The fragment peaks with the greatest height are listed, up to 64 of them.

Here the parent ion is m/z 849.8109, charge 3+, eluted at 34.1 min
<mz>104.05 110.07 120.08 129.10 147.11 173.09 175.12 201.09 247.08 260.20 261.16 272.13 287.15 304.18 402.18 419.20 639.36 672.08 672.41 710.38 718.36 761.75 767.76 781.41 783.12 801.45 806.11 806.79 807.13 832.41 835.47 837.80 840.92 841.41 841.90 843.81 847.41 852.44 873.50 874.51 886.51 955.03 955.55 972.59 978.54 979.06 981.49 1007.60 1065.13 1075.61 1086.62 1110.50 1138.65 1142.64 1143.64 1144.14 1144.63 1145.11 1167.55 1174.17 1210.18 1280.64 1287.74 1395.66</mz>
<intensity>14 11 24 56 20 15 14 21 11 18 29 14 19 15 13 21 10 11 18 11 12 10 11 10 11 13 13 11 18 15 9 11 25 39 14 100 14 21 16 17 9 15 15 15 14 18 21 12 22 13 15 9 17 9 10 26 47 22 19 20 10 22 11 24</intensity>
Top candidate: EAAFDLLTLRPVTIRPDALGHGGK
Estimated probability: 0.90
Calculated mass: 2546.3969 Da | Error: +5.5 ppm | Bonds covered: 9 of 23 | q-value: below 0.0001 | Organism: Nitratidesulfovibrio vulgaris
Ion assignments: {"110.07": "immonium H", "120.08": "immonium F", "129.10": "y1-H2O", "147.11": "y1", "173.09": "a2", "201.09": "b2", "261.16": "y3", "272.13": "b3", "639.36": "y7", "783.12": "y22 3+", "806.79": "y23 3+", "807.13": "y23 3+ isotope", "843.81": "precursor-H2O 3+", "955.03": "b17 2+", "1007.60": "y19 2+", "1065.13": "y20 2+", "1075.61": "b20 2+", "1138.65": "y21 2+", "1144.14": "b21 2+", "1174.17": "y22 2+"}

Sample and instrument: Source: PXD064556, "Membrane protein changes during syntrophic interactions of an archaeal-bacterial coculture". Organisms in this study: Nitratidesulfovibrio vulgaris str. Hildenborough and Methanococcus maripaludis S2. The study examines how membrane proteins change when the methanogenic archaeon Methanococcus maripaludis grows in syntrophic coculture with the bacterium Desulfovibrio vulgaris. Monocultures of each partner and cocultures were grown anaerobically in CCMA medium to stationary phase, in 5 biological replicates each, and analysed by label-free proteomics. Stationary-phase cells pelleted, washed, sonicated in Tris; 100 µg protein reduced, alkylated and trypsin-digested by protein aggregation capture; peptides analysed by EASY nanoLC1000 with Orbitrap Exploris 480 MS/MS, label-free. Protease: trypsin. The fragmentation method was HCD, and the measurements were made on Orbitrap Exploris 480.